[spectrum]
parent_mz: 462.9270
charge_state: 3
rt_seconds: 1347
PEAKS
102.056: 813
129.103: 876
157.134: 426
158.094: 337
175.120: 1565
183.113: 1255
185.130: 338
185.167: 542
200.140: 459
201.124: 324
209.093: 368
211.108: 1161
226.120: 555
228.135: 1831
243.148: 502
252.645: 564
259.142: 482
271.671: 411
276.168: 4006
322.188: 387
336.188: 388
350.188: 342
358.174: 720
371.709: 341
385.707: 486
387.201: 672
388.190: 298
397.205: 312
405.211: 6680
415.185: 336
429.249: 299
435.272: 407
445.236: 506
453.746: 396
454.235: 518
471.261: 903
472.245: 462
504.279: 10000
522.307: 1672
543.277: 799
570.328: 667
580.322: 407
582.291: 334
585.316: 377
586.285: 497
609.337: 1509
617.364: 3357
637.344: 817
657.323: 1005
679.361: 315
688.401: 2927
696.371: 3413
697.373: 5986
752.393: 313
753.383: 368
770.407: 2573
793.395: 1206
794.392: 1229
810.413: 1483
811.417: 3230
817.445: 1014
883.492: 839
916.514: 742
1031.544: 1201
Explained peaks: y4 504.279; y3 405.211; y2 276.168; y5 617.364; y6 688.401; b7 770.407; b2 228.135; y1 175.120; y9 1031.544; b2-NH3 211.108; y7 817.445; b4 471.261; b8 883.492; y11++ 637.344; immonium E 102.056; y8 916.514; int NKD 358.174; y3-H2O 387.201; b5 570.328; y4++ 252.645; b4-NH3 454.235; int NK 243.148; b7++ 385.707; y2-NH3 259.142; int KDVE 472.245; a2 200.140; int AL-CO 157.134; y10++ 580.322; y6-NH3++ 336.188; b7-NH3 753.383; b6++ 350.188; int AL 185.130; y1-NH3 158.094; int DVEA 415.185; b7-H2O 752.393
Proposed peptides:
#1 INKDVEALVETR (99%)
Modified residues: none; Precursor error: +5.6 ppm; Bond coverage: 11 of 11; Taxon: Nitratidesulfovibrio vulgaris; Observed mass: 1385.759 Da
Likely co-fragmented peptide: LNSSSLFR/2 at m/z 462.25, with y2 322.188; y3 435.272; y4 522.307; y5 609.337; y6 696.371; y7 810.413

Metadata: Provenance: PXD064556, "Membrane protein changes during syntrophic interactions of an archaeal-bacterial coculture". The study's record names Nitratidesulfovibrio vulgaris str. Hildenborough and Methanococcus maripaludis S2. Recorded for this sample: material: whole cells; medium: CCMA medium, anaerobic, 37 °C; time: stationary phase. Protease for the digest: trypsin. Fragmentation by HCD; spectra measured on Orbitrap Exploris 480.